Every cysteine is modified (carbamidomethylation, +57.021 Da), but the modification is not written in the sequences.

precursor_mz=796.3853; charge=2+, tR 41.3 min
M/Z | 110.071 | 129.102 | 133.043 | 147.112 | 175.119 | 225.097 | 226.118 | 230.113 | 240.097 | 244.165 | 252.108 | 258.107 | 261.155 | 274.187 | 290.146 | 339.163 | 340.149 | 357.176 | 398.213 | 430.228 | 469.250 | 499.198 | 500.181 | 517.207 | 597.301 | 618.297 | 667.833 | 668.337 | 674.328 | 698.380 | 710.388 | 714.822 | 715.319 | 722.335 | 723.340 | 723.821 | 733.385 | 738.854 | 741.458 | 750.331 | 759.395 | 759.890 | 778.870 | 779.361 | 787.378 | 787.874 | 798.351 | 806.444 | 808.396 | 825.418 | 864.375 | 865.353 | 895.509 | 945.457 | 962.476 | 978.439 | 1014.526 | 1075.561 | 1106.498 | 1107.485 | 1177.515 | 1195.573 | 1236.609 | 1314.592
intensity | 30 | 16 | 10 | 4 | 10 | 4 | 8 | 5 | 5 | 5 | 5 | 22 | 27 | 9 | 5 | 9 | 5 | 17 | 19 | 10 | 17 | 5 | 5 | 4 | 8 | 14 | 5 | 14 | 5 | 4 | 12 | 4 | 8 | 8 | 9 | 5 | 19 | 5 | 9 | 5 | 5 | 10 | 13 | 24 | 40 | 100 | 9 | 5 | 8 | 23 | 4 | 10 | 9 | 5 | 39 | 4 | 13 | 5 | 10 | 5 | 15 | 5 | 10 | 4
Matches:
- QEVCIHDLQAHNK, secure, 99%
Molecular formula: C66H106N22O22S; Calculated monoisotopic mass: 1590.7573 Da; Share of listed intensity explained: 66%; Protein match: F-box-like/WD repeat-containing protein TBL1X (TBL1X, O60907); Measured neutral mass: 1590.756 Da
Annotated peaks:
- y1 +K, 147.112
- y2 +N, 261.155
- y3 +H, 398.213
- y4 +A, 469.250
- y6 +LQ, 710.388
- y7 +D, 825.418
- y8 +H, 962.476
- y9 +I, 1075.561
- y10++ +C, 618.297
- y11++ +V, 667.833
- b2 +QE, 258.107
- b3 +V, 357.176
- b4 +C, 517.207
- y1-H2O, 129.102
- y7-NH3, 808.396
- y8-NH3, 945.457
- b2-H2O, 240.097
- b3-H2O, 339.163
- b3-NH3, 340.149
- b4-H2O, 499.198
- b4-NH3, 500.181
- b7-NH3, 865.353
- b8-NH3, 978.439
- b9-NH3, 1106.498
- b10-NH3, 1177.515
- b11-NH3, 1314.592
- b12-NH3++, 714.822
- a2, 230.113
- precursor-H2O++, 787.378
- precursor-NH3++, 787.874
- int(HN), 252.108
- H immonium, 110.071
- C(cam) immonium, 133.043

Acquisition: The biological source of the sample is Homo sapiens. The sample: strain: K562; treatment: none (nuclear proteome); extract: nuclear extract, FASP digest; method: label-free, SAX fractionation; fraction: SAX pH 11. Digestion was done with trypsin. Fragmentation: HCD.